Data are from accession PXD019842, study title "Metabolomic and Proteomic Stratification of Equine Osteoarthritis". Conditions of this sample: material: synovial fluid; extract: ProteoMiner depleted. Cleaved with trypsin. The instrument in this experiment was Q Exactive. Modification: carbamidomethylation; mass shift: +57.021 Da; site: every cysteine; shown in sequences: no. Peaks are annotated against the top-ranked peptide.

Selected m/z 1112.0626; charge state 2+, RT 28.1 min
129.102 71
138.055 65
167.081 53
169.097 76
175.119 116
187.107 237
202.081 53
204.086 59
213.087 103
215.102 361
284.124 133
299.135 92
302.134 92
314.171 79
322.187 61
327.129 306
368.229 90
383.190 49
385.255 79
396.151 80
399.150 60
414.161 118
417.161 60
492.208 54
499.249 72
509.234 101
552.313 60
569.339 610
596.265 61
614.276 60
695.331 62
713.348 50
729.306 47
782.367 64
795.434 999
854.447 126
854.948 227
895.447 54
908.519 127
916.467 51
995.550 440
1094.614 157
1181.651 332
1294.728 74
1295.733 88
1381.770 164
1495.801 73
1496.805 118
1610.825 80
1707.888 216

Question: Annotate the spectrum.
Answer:
  175.12 y1 +R
  385.26 y3 +PL
  569.34 y5 +PS
  795.43 y7 +PE
  908.52 y8 +I
  995.55 y9 +S
  1094.61 y10 +V
  1181.65 y11 +S
  1294.73 y12 +L
  1381.77 y13 +S
  1495.80 y14 +N
  1610.83 y15 +D
  1707.89 y16 +P
  854.45 y16^2
  215.10 b2 +VD
  314.17 b3 +V
  368.23 y3-NH3
  552.31 y5-NH3
  383.19 b4-H2O
  187.11 a2
  202.08 internal NS
  213.09 internal DP
  284.12 internal DVS-H2O
  302.13 internal DVS
  327.13 internal PDN
  414.16 internal PDNS
  417.16 internal DVSD
  614.28 internal PDNSLS
  854.95 y16^2 M+1
  1295.73 y12 M+1
  1496.81 y14 M+1

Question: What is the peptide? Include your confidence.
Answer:
1. VDVSDPDNSLSVSIPEPSPLR (prob. 0.99)